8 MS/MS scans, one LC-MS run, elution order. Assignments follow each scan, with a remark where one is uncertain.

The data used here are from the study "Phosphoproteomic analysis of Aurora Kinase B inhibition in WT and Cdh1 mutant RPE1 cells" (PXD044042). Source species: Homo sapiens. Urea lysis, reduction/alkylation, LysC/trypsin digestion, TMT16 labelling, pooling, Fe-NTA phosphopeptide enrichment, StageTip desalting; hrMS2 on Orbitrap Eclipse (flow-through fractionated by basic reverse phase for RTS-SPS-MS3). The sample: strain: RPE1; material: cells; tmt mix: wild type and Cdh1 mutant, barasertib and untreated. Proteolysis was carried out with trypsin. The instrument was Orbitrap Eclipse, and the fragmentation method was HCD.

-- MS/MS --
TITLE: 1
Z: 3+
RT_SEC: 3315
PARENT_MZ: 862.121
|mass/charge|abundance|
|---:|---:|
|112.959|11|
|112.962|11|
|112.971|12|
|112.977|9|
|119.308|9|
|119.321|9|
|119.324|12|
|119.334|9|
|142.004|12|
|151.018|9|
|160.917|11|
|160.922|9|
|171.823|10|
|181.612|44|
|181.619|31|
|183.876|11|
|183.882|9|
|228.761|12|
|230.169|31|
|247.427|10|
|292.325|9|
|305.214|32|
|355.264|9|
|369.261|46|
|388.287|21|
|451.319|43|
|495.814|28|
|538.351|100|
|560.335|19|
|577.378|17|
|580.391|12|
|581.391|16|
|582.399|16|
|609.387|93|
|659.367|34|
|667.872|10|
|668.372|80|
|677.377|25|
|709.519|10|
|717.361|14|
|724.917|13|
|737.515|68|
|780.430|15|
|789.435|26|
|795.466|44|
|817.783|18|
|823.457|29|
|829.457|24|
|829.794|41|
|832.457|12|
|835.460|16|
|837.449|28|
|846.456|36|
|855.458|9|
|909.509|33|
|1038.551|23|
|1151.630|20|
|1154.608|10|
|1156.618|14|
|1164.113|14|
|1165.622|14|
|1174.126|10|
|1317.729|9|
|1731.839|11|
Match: [+304.2071]-K[+304.2071]PSS[+79.9663]ETDIENWASK[+304.2071]
Assignment confidence: 70%
Runners-up: [+304.2071]-K[+304.2071]PS[+79.9663]SETDIENWASK[+304.2071] (25%)
The peaks do not settle the modification site.
From protein: Rho GTPase-activating protein 39 (ARHGAP39, Q9C0H5)
Peak identities (top candidate): y1 451.319 | y2 538.351 | y3 609.387 | y4 795.466 | y5 909.509 | y6 1038.551 | y7 1151.630 | b1 737.515 | b1^2 369.261 | b7^2 717.361 | b4-98^2 495.814 | b5-98^2 560.335 | b7-98^2 668.372 | b8-98^2 724.917 | b9-98^2 789.435 | b10-98^2 846.456 | a1 709.519 | precursor-98^3 829.457 | whole tag 305.214 | precursor-98^3 isotope 829.794

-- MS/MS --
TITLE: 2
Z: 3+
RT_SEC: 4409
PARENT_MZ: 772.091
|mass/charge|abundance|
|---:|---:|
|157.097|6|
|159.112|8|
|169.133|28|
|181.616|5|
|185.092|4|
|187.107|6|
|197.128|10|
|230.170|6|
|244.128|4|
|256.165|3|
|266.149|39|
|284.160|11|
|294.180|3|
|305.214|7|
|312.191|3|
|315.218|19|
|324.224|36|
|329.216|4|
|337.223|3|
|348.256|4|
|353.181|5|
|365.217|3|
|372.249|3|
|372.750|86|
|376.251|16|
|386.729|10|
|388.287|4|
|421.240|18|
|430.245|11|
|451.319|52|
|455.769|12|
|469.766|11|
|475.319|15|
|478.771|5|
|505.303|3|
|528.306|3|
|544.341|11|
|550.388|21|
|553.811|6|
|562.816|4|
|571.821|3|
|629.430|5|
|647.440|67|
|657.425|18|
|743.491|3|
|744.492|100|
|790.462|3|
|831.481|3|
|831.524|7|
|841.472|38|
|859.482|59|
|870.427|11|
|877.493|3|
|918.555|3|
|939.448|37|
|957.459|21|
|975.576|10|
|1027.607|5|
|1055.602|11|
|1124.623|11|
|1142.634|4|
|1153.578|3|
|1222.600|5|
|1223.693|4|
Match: [+304.2071]-AVS[+79.9663]LDSPVSVGSSPPVK[+304.2071]
Assignment confidence: 99%
Modified residues: a TMTpro tag on the N-terminus, phosphorylation on S3 and a TMTpro tag on K17; Chemical formula: C87[13C]14H171N20[15N]4O34P; From protein: Nuclear receptor coactivator 3 (NCOA3, Q9Y6Q9)
Peak identities: y1 451.319 | y2 550.388 | y3 647.440 | y3^2 324.224 | y4 744.492 | y4^2 372.750 | y5 831.524 | y6 918.555 | y7 975.576 | b1 376.251 | b2 475.319 | b5 870.427 | b6 957.459 | b8 1153.578 | y3-18 629.430 | b3-98 544.341 | b4-98 657.425 | b6-98 859.482 | b6-18 939.448 | b8-98 1055.602 | b9-98 1142.634 | b9-18 1222.600 | a1 348.256 | internal-VG 157.097 | internal-VS-28 159.112 | internal-PV-28 169.133 | internal-SP 185.092 | internal-VS 187.107 | internal-PV 197.128 | internal-SVG 244.128 | internal-SPV-18 266.149 | internal-SPV 284.160 | internal-PPV 294.180 | whole tag 305.214

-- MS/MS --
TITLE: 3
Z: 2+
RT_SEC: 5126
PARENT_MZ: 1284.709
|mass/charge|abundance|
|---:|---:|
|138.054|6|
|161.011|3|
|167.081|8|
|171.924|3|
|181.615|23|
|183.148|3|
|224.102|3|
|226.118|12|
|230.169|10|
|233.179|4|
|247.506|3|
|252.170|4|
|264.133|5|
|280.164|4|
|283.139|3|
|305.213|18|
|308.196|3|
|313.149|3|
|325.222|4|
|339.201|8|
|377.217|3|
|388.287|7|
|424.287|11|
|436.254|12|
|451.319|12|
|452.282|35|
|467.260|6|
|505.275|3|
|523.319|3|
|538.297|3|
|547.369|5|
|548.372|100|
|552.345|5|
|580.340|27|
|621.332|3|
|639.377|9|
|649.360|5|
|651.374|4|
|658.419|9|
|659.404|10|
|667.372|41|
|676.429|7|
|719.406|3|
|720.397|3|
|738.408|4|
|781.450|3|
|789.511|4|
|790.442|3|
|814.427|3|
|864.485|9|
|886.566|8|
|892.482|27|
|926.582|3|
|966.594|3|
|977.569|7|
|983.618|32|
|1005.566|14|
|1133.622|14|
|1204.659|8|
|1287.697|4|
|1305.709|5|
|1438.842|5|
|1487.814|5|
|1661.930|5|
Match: [+304.2071]-FQSPQIQATIS[+79.9663]PPLQPK[+304.2071]
Assignment confidence: 98%
Modified residues: a TMTpro tag on the N-terminus, phosphorylation on S11 and a TMTpro tag on K17; Chemical formula: C102[13C]14H189N24[15N]4O34P; From protein: ATP-dependent RNA helicase DHX29 (DHX29, Q7Z478)
Peak identities: y1 451.319 | y2 548.372 | y3 676.429 | y4 789.511 | y5 886.566 | y6 983.618 | b1 452.282 | b2 580.340 | b3 667.372 | b5 892.482 | b6 1005.566 | b7 1133.622 | b8 1204.659 | b9 1305.709 | y3-18 658.419 | y3-17 659.404 | y6-17 966.594 | b3-18 649.360 | b9-18 1287.697 | b11-98 1487.814 | a1 424.287 | a2 552.345 | a3 639.377 | a5 864.485 | a6 977.569 | internal-PQ 226.118 | internal-PPL 308.196 | internal-QSP 313.149 | internal-PQI 339.201 | internal-PPLQ 436.254 | internal-PQIQ 467.260 | internal-PQIQA 538.297 | whole tag 305.213

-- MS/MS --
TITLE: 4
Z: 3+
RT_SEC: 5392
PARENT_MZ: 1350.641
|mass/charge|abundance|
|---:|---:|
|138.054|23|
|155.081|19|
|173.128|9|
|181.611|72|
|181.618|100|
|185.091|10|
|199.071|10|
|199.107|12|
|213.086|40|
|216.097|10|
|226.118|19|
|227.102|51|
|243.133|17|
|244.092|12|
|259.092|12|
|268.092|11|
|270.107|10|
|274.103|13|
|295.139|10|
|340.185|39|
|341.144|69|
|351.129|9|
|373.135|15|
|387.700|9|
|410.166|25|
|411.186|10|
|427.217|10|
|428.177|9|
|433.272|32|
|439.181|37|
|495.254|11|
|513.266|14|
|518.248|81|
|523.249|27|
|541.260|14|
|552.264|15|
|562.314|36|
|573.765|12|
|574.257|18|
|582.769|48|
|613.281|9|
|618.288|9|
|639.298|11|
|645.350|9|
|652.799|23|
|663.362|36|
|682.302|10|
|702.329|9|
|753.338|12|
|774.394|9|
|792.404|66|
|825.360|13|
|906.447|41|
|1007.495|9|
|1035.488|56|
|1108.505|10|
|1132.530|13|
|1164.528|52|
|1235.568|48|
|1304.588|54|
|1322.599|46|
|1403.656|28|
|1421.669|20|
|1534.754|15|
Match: [+304.2071]-QETENEEASVIETNSTVPGADSIPDPELSGESLTAE
Assignment confidence: 90%
Modified residues: a TMTpro tag on the N-terminus; Chemical formula: C162[13C]7H270N40[15N]2O72; From protein: Endoplasmic reticulum junction formation protein lunapark (LNPK, Q9C0E8)
Peak identities: y11 1132.530 | b1 433.272 | b2 562.314 | b3 663.362 | b4 792.404 | b5 906.447 | b6 1035.488 | b7 1164.528 | b8 1235.568 | b9 1322.599 | b10 1421.669 | b11 1534.754 | b3-18 645.350 | b4-18 774.394 | b9-18 1304.588 | b10-18 1403.656 | a6 1007.495 | internal-PGA 226.118 | internal-GAD 244.092 | internal-ADS 274.103 | internal-PEL 340.185 | internal-PGAD 341.144 | internal-ENE 373.135 | internal-PELS 427.217 | internal-PGADS 428.177 | internal-PDPE 439.181 | internal-PGADSI 541.260 | internal-PDPEL 552.264 | internal-PELSGE 613.281 | internal-PDPELS 639.298

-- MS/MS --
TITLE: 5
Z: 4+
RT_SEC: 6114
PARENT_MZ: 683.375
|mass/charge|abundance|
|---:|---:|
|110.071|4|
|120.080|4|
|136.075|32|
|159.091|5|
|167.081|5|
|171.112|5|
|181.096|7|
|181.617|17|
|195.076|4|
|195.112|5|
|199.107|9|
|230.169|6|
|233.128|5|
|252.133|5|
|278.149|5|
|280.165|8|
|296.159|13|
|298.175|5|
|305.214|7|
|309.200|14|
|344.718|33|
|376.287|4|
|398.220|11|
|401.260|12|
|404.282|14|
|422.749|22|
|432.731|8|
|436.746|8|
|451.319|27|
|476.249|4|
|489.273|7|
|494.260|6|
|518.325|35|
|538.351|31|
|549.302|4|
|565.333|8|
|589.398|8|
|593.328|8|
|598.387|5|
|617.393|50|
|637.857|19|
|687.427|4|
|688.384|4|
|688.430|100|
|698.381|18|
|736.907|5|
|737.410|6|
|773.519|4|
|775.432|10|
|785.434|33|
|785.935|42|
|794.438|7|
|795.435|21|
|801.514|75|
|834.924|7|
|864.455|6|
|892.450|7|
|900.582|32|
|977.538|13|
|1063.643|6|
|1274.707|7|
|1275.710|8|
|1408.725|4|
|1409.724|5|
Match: [+304.2071]-VNVALVYPPTPTVIS[+79.9663]PC[+57.0215]SK[+304.2071]
Assignment confidence: 99%
Modified residues: a TMTpro tag on the N-terminus, phosphorylation on S15, carbamidomethylation on C17 and a TMTpro tag on K19; Chemical formula: C109[13C]14H203N24[15N]4O36PS; From protein: Malignant fibrous histiocytoma-amplified sequence 1 (MFHAS1, Q9Y4C4)
Peak identities: y1 451.319 | y2 538.351 | y3 698.381 | y4 795.435 | y4^2 398.220 | b1 404.282 | b2 518.325 | b3 617.393 | b4 688.430 | b5 801.514 | b6 900.582 | b7 1063.643 | y5-98 864.455 | y5-98^2 432.731 | y6-98 977.538 | y6-98^2 489.273 | y9-98 1274.707 | y9-98^2 637.857 | y10-98^2 688.384 | y11-98^2 736.907 | y12-98^2 785.434 | a1 376.287 | a3 589.398 | a5 773.519 | internal-VA 171.112 | internal-PT-18 181.096 | internal-PP 195.112 | internal-PT 199.107 | internal-PPT-18 278.149 | internal-PTV-18 280.165 | internal-PPT 296.159 | internal-PTV 298.175 | internal-PPTPT 494.260 | internal-PPTPTV 593.328 | imm(Y) 136.075 | whole tag 305.214 | y11-98^2 isotope 737.410 | y12-98^2 isotope 785.935 | y9-98 isotope 1275.710

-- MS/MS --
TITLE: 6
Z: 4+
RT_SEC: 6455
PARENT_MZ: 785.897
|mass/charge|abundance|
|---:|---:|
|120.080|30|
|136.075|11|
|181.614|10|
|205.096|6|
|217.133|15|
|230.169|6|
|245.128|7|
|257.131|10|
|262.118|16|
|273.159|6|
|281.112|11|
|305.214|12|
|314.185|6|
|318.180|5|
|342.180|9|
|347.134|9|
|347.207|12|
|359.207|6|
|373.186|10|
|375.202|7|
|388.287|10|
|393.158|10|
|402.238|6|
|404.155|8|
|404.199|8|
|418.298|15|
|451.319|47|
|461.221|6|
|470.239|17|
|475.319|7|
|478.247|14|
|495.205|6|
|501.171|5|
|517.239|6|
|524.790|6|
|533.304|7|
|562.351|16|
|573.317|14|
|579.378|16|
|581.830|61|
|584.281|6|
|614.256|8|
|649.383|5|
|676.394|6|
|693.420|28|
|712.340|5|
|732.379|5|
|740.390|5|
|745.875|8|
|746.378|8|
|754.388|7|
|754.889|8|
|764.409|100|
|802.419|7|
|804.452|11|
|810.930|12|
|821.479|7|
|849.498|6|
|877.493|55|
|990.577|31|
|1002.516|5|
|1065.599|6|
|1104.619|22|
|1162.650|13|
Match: [+304.2071]-LGSSDILNYS[+79.9663]GNLMEPPFQNQK[+304.2071]
Assignment confidence: 98%
Modified residues: a TMTpro tag on the N-terminus, phosphorylation on S10 and a TMTpro tag on K22; Chemical formula: C123[13C]14H217N30[15N]4O45PS; From protein: Thioredoxin domain-containing protein 9 (TXNDC9, O14530)
Peak identities: y1 451.319 | y2 579.378 | y3 693.420 | y4 821.479 | y6 1065.599 | y6^2 533.304 | y7 1162.650 | y7^2 581.830 | b1 418.298 | b2 475.319 | b3 562.351 | b4 649.383 | b5 764.409 | b6 877.493 | b7 990.577 | b8 1104.619 | y3-17 676.394 | y4-17 804.452 | y6-17^2 524.790 | y7-17^2 573.317 | a6 849.498 | internal-PF-28 217.133 | internal-PF 245.128 | internal-PPF 342.180 | internal-PFQ 373.186 | internal-PPFQ 470.239 | internal-PPFQN 584.281 | internal-PPFQNQ 712.340 | imm(F) 120.080 | imm(Y) 136.075 | whole tag 305.214

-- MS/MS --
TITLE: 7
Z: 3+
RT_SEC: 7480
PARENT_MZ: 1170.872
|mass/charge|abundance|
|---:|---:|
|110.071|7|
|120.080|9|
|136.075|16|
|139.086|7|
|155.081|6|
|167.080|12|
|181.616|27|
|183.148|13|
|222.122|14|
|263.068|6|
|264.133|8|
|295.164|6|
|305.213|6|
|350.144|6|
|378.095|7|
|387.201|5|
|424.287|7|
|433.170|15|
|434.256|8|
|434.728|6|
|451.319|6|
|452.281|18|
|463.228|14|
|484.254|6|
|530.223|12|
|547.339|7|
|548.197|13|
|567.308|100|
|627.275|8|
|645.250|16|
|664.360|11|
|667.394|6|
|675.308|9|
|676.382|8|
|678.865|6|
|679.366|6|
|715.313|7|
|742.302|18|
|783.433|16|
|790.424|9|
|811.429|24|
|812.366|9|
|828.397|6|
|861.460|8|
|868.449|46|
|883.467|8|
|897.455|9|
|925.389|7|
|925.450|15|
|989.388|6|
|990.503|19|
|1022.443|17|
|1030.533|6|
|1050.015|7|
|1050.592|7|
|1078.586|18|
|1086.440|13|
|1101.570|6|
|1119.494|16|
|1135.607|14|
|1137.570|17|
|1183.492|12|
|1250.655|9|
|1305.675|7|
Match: [+304.2071]-FDPFGPIGTS[+79.9663]PPGPNPDHLPPPGYDDM[+15.9949]YL
Assignment confidence: 80%
Runners-up: [+304.2071]-FDPFGPIGT[+79.9663]SPPGPNPDHLPPPGYDDM[+15.9949]YL (5%)
The peaks do not settle the modification site.
From protein: Proteasome inhibitor PI31 subunit (PSMF1, Q92530)
Peak identities (top candidate): y2 295.164 | y8 989.388 | y9 1086.440 | y10 1183.492 | b1 452.281 | b2 567.308 | b3 664.360 | b4 811.429 | b5 868.449 | b7 1078.586 | b8 1135.607 | y8-64 925.389 | y9-64 1022.443 | y10-64 1119.494 | b10-98 1305.675 | a1 424.287 | a4 783.433 | a7 1050.592 | internal-PDH 350.144 | internal-DDM[+15.9949] 378.095 | internal-PGYD 433.170 | internal-PDHL 463.228 | internal-PPGYD 530.223 | internal-PGYDD 548.197 | internal-PPPGYD 627.275 | internal-PPGYDD 645.250 | imm(H) 110.071 | imm(F) 120.080 | imm(Y) 136.075 | whole tag 305.213

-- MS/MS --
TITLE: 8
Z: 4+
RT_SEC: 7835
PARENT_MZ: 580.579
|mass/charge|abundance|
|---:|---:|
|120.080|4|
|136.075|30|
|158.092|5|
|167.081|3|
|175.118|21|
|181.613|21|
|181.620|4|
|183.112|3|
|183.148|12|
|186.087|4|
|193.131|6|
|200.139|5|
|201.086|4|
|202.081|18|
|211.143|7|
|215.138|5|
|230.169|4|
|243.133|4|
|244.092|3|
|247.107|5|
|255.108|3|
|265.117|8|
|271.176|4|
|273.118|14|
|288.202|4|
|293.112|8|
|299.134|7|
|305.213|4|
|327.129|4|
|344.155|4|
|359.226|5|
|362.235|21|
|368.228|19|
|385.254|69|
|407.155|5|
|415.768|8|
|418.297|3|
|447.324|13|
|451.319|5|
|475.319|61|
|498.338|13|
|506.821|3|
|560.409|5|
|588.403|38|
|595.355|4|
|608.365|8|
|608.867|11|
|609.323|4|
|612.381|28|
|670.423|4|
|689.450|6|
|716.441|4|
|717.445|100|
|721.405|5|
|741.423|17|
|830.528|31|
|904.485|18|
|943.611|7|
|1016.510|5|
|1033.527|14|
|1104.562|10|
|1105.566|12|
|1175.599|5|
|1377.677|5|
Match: [+304.2071]-GLIEIISNAAEYENIPIR
Assignment confidence: 99%
Modified residues: a TMTpro tag on the N-terminus; Chemical formula: C98[13C]7H172N24[15N]2O32; From protein: U5 small nuclear ribonucleoprotein 200 kDa helicase (SNRNP200, O75643)
Peak identities: y1 175.118 | y2 288.202 | y3 385.254 | y3^2 193.131 | y4 498.338 | y5 612.381 | y6 741.423 | y7 904.485 | y8 1033.527 | y9 1104.562 | y10 1175.599 | b1 362.235 | b2 475.319 | b3 588.403 | b4 717.445 | b5 830.528 | b6 943.611 | y1-17 158.092 | y2-17 271.176 | y3-17 368.228 | y5-17 595.355 | y8-17 1016.510 | a2 447.324 | a3 560.409 | a4 689.450 | internal-IP-28 183.148 | internal-NA 186.087 | internal-AE 201.086 | internal-SN 202.081 | internal-IP 211.143 | internal-IE-28 215.138 | internal-IE 243.133 | internal-EN 244.092 | internal-SNA-18 255.108 | internal-EY-28 265.117 | internal-SNA 273.118 | internal-EY 293.112 | internal-SNAA 344.155 | internal-YEN 407.155 | imm(Y) 136.075 | whole tag 305.213 | y9 isotope 1105.566